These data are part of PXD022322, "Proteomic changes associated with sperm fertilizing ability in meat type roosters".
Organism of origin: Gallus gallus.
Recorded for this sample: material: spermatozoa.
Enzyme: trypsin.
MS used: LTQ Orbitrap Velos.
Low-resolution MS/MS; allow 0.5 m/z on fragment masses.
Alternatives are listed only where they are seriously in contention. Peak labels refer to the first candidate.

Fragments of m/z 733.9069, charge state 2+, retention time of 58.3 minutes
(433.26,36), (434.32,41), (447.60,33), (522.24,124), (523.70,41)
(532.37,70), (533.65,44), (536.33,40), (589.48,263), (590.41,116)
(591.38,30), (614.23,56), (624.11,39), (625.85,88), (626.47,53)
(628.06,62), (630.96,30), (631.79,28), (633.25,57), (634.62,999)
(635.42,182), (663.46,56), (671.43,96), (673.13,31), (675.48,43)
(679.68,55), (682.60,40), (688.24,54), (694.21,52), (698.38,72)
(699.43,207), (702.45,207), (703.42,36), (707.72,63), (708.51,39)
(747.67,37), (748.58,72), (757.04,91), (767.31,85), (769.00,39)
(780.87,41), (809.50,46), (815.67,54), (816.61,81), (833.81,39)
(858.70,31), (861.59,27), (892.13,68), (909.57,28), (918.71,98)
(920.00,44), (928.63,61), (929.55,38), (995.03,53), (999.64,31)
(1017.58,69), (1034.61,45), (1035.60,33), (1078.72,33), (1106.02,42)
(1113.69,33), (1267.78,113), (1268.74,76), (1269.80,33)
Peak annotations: 433.26: y5; 532.37: y6 +V; 589.48: y7 +G; 702.45: y8 +L; 928.63: y10 +LL; 999.64: y11 +A; 1113.69: y12 +N; 1267.78: y14 +PG; 634.62: y14(2+); 1034.61: b11; 522.24: b6-NH3; 861.59: b9-NH3; 1017.58: b11-NH3; 590.41: y7 isotope; 703.42: y8 isotope; 929.55: y10 isotope; 1035.60: b11 isotope; 1268.74: y14 isotope
Possible sequences:
* QAPGNALLLGVGGSGR (confidence 99%)
Theoretical neutral mass: 1465.8001 Da; Mass error: -0.6 ppm; Intensity explained: 47%; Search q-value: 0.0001; Source protein: Dynein axonemal heavy chain 1 (DNAH1, A0A8V1A4F4); Species: Gallus gallus; Precursor neutral mass: 1465.799 Da; Residues the ladder does not order: Q1-A2, P3-G4, G12-R16